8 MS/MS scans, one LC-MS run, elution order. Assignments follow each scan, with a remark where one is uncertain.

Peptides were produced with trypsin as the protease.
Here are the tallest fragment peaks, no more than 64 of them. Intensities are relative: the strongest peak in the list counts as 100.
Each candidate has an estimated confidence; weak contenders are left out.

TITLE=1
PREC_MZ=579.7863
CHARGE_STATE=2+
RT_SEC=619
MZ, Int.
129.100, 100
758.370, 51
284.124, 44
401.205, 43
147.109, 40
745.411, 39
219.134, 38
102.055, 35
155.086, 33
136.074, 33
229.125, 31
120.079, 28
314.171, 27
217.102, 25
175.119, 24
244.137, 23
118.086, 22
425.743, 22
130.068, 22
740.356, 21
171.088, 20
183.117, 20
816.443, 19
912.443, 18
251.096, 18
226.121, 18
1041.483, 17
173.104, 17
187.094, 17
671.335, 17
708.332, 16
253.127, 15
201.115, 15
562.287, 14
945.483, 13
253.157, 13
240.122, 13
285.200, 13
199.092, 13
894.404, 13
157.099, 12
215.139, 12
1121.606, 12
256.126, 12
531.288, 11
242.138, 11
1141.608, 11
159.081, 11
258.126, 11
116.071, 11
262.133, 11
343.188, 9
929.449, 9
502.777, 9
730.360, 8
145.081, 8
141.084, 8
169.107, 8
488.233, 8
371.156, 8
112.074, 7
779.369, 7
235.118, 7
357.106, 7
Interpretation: KEGDQLSPGEV, 0.70
What each peak is:
- y1, 118.086
- y4, 401.205
- y5, 488.233
- b6, 671.335
- b7, 758.370
- b9, 912.443
- b10, 1041.483
- b7-18, 740.356
- imm(E), 102.055

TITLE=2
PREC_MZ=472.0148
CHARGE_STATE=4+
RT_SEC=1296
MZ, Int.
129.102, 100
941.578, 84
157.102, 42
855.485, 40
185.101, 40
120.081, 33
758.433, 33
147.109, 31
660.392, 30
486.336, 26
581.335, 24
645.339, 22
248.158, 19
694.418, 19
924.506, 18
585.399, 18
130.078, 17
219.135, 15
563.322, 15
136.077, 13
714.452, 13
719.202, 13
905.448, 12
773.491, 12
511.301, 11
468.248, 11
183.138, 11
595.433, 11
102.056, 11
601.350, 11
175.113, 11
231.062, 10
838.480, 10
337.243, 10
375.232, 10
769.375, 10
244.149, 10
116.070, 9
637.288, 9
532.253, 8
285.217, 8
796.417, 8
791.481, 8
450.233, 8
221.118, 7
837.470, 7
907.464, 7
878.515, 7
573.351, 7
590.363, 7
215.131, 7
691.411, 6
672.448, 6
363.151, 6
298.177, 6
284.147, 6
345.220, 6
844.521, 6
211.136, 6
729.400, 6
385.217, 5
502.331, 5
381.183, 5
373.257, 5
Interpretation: EHNVKPDILFTSKLSR with an M+1 precursor, 0.50
What each peak is:
- y3, 375.232
- y5, 590.363
- y6, 691.411
- y7, 838.480
- y10-18^2, 581.335
- a1, 102.056
- imm(F), 120.081

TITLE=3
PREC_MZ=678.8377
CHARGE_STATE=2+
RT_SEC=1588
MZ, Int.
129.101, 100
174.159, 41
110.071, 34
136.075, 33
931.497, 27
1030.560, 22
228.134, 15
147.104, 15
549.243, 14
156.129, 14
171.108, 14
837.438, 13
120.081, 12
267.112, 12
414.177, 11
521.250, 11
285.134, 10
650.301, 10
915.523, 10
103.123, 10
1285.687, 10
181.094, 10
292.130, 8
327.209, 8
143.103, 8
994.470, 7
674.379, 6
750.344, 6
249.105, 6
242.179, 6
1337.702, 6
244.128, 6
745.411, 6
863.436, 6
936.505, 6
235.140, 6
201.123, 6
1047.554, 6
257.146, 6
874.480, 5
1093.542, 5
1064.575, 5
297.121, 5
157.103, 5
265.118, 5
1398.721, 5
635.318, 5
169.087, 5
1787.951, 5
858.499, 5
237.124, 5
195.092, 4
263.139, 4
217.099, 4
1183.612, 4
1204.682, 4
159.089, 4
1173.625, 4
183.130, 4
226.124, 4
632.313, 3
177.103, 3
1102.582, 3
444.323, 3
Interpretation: YVVMIDAGSTGSR with an M+1 precursor, 0.85
Calculated monoisotopic mass: 1354.6551 Da; Intensity explained: 10%
What each peak is:
- y7, 635.318
- y8, 750.344
- y9, 863.436
- y10, 994.470
- y11, 1093.542
- b2, 263.139
- imm(Y), 136.075

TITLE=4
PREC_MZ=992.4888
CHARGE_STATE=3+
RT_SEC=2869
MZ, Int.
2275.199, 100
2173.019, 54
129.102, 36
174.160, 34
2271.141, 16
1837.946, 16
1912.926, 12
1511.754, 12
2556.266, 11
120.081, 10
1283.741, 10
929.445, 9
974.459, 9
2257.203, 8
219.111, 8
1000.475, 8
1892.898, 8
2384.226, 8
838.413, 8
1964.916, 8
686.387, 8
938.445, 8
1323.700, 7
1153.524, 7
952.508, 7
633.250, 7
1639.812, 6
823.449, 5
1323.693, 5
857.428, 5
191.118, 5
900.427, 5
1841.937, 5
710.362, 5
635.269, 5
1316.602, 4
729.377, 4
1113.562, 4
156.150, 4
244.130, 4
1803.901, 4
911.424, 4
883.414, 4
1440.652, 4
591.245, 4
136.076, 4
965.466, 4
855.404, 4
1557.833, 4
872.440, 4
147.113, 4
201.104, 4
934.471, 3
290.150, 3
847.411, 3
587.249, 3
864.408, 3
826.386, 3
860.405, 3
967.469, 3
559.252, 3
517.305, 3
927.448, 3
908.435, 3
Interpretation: FAAEGDIGSGSIVMKPFTDLDHPQNSIK with an M+1 precursor, 0.90
Calculated monoisotopic mass: 2973.4542 Da; Intensity explained: 24%
What each peak is:
- y1, 147.113
- y6, 686.387
- y7, 823.449
- y13, 1511.754
- y14, 1639.812
- y21, 2271.141
- y22, 2384.226
- y24, 2556.266
- b2, 219.111
- b3, 290.150
- b6, 591.245
- y1-18, 129.102
- b2-18, 201.104
- a2, 191.118
- imm(F), 120.081

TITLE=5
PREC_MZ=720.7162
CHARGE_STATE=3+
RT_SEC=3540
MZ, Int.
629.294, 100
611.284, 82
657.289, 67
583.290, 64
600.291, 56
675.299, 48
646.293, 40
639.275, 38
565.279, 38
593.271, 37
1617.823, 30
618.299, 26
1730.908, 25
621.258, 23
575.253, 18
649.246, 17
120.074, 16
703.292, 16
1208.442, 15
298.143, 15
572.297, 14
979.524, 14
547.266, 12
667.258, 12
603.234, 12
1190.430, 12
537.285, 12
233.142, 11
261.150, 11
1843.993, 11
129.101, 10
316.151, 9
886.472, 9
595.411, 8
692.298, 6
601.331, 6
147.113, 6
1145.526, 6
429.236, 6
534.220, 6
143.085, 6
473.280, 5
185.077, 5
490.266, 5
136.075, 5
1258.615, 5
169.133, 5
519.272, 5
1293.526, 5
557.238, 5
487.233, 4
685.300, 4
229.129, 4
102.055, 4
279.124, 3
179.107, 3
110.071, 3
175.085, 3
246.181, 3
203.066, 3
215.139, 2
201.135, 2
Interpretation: DSLLIGDQTRPDIFDLNVK with an M+1 precursor, 0.70
What each peak is:
- y1, 147.113
- y2, 246.181
- y14, 1617.823
- y15, 1730.908
- y16, 1843.993
- b2, 203.066
- b3, 316.151
- b4, 429.236
- y1-18, 129.101
- b3-18, 298.143

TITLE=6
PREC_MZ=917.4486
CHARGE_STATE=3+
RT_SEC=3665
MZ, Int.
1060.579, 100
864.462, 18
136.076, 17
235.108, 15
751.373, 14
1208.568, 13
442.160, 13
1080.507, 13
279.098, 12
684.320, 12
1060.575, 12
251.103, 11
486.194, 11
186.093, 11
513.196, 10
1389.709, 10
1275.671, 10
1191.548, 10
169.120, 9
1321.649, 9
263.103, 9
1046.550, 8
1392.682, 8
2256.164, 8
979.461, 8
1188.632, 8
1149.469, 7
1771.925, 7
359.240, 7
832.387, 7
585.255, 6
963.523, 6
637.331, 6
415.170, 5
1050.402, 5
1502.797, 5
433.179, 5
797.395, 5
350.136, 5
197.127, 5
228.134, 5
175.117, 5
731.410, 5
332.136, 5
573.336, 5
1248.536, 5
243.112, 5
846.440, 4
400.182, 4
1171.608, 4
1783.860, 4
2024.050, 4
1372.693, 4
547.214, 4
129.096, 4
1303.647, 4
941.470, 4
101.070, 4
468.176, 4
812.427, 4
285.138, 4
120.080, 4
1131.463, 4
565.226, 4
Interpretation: DFSTNPN(+0.98)SADVVLNSQPVLNYDALR, 0.90
Calculated monoisotopic mass: 2749.3195 Da; Intensity explained: 58%
What each peak is:
- y1, 175.117
- y3, 359.240
- y5, 637.331
- y6, 751.373
- y7, 864.462
- y8, 963.523
- y9, 1060.579
- y10, 1188.632
- y11, 1275.671
- y12, 1389.709
- y13, 1502.797
- b2, 263.103
- b3, 350.136
- b5, 565.226
- b10, 1050.402
- b11, 1149.469
- b12, 1248.536
- y7-18, 846.440
- y10-17, 1171.608
- y12-17, 1372.693
- b5-18, 547.214
- b11-18, 1131.463
- a2, 235.108
- internal PV, 197.127
- internal LN, 228.134
- internal YD-28, 251.103
- internal YD, 279.098
- internal STNP, 400.182
- internal PN(+0.98)SADV, 585.255
- imm(Q), 101.070
- imm(F), 120.080
- imm(Y), 136.076

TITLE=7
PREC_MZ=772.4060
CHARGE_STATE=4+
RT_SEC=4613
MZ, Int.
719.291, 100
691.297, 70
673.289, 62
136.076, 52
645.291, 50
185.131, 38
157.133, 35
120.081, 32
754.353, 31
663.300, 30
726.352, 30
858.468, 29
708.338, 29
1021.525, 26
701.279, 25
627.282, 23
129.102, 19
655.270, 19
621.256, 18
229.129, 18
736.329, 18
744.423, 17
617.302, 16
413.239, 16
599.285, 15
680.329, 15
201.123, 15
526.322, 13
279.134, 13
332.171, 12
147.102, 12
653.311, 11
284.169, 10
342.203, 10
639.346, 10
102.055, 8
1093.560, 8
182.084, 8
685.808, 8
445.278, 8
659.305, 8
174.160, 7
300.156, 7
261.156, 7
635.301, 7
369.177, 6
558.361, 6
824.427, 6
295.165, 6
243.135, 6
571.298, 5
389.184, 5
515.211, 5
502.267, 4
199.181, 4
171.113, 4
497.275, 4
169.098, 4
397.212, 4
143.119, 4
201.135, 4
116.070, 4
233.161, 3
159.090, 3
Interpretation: AIIDLLESDFYTSKPEAAVYNADLLANK with an M+2 precursor, 0.90
Calculated monoisotopic mass: 3083.5703 Da; Intensity explained: 30%
What each peak is:
- y2, 261.156
- y4, 445.278
- y5, 558.361
- y7, 744.423
- y8, 858.468
- y9, 1021.525
- b2, 185.131
- b4, 413.239
- b5, 526.322
- y1-18, 129.102
- y9-18^2, 502.267
- a2, 157.133
- internal ADL, 300.156
- internal IID, 342.203
- internal PEAA, 369.177
- imm(E), 102.055
- imm(F), 120.081
- imm(Y), 136.076

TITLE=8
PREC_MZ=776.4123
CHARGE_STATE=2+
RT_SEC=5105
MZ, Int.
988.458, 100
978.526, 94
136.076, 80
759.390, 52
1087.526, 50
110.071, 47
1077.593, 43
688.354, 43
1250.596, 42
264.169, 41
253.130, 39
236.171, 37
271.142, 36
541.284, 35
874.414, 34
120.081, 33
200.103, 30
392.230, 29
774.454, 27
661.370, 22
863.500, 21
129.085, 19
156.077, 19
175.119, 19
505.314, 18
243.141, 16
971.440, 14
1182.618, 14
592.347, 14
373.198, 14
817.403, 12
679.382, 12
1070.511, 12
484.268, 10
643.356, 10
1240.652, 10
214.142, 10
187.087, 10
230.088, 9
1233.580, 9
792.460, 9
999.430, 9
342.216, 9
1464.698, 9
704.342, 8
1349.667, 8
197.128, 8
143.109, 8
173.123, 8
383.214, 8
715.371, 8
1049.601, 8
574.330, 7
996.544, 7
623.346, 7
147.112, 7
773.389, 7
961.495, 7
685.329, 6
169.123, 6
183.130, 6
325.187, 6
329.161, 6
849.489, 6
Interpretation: AGAAVDAFIEQLLPH, 0.99
Calculated monoisotopic mass: 1550.8093 Da; Intensity explained: 24%
What each peak is:
- y1, 156.077
- y2, 253.130
- y7, 849.489
- y8, 996.544
- y10, 1182.618
- b3, 200.103
- b4, 271.142
- y8-18, 978.526
- b8-18, 685.329
- imm(H), 110.071
- imm(F), 120.081